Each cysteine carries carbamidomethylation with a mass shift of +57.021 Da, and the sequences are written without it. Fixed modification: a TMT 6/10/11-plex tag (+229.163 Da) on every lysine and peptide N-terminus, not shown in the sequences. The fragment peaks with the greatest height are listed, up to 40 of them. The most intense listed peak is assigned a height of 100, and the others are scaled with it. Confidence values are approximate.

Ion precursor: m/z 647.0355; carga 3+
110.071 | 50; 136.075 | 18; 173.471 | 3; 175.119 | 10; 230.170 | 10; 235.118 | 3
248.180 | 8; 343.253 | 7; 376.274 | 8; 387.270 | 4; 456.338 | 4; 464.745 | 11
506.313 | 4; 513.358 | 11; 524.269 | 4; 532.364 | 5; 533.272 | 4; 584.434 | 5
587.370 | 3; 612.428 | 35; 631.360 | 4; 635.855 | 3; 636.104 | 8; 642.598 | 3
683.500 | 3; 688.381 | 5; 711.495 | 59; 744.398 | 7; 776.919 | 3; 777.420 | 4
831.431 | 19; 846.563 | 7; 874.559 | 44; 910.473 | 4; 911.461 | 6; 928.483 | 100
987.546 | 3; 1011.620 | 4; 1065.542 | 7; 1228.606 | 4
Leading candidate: IIGVVYHPSNNELVR - very strong, 99%
Mods: only the fixed ones
Molecular formula: C85[13C]4H144N23[15N]O24
Precursor mass error: -2.2 ppm
Intensity explained: 89%
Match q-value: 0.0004
Species: Chaetomium thermophilum
Order taken from the database: N10-E12, L13-V14
Fragment matches: 110.071 = Imm-H, 136.075 = Imm-Y, 175.119 = y1, 230.170 = cleaved tag, 235.118 = int HP, 343.253 = b1, 387.270 = y3, 456.338 = b2, 464.745 = y8^2, 506.313 = b7^2, 513.358 = b3, 524.269 = y9-H2O^2, 533.272 = y9^2, 584.434 = a4, 612.428 = b4, 683.500 = a5, 711.495 = b5, 744.398 = y6, 776.919 = b12^2, 777.420 = b12^2 iso1, 831.431 = y7, 846.563 = a6, 874.559 = b6, 910.473 = y8-H2O, 911.461 = y8-NH3, 928.483 = y8, 1011.620 = b7, 1065.542 = y9, 1228.606 = y10

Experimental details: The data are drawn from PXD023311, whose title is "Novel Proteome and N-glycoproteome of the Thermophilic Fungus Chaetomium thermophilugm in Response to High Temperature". Biological source: Thermochaetoides thermophila. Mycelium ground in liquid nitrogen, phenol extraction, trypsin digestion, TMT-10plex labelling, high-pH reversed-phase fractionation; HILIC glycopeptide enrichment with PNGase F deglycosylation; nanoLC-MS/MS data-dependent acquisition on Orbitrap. Sample details: strain: CGMCC 3.17990; material: mycelium; medium: CCM medium; time: 3 days growth; temperature: 30, 50 and 55 °C mixed in one TMT set; fraction: 2. Enzymatic digestion was performed using trypsin. Instrument = Q Exactive Plus; fragmentation = HCD.